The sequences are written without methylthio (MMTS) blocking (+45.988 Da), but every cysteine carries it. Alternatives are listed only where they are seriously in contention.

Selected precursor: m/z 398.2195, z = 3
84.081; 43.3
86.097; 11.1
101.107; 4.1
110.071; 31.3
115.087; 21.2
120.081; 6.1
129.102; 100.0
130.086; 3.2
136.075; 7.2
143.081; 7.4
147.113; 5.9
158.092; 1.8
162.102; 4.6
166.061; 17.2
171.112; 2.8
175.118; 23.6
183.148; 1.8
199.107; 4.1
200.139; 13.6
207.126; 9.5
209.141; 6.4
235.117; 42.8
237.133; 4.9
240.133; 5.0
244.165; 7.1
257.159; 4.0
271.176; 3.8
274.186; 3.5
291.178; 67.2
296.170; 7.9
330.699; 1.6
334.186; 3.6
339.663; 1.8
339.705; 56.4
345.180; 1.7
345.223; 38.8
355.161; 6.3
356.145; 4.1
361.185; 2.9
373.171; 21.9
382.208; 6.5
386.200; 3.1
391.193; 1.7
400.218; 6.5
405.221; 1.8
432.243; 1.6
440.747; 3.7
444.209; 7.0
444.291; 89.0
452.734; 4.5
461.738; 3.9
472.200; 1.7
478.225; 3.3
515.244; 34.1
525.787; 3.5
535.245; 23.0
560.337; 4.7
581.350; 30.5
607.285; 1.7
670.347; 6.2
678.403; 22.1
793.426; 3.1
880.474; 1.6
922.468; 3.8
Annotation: 444.291 y(4)+; 291.178 y(5)++; 339.705 y(6)++; 84.081 imm(K-NH3); 235.117 int(PH); 345.223 y(3)+; 515.244 b(5)+; 110.071 imm(H); 581.350 y(5)+; 175.118 y(1)+; 678.403 y(6)+; 373.171 int(KED); 115.087 a(2)+; 200.139 int(AK); 143.081 b(2)+; 444.209 int(AKED); 382.208 b(4)-H2O+; 400.218 b(4)+; 209.141 int(HV-CO); 355.161 int(KED-H2O); 237.133 int(HV); 452.734 y(8)-H2O++; 101.107 imm(K); 257.159 y(2)-NH3+; 461.738 y(8)++; 922.468 y(8)+; 271.176 b(3)+; 334.186 int(PHV); 525.787 y(9)++; 274.186 y(2)+; 793.426 y(7)+; 171.112 int(VA); 158.092 y(1)-NH3+; 405.221 int(PHVA)
Top candidate: AAKEDPHVAVR
Conf.: confident
Competing matches: none found
Modified residues: none | Elemental formula: C51H85N17O16 | Explained intensity: 71% | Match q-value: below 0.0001 | Protein match: Deoxyhypusine hydroxylase (LIA1, P47120) | Protein positions: 133-143 | Species: Saccharomyces cerevisiae | Order not shown by the fragments: none

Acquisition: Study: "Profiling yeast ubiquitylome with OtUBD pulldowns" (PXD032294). organism=Saccharomyces cerevisiae. The sample: material: whole cell lysate, affinity pulldown eluate; medium: YPD; time: mid-exponential phase. Digestion of the proteins employed trypsin. The instrument was Q Exactive.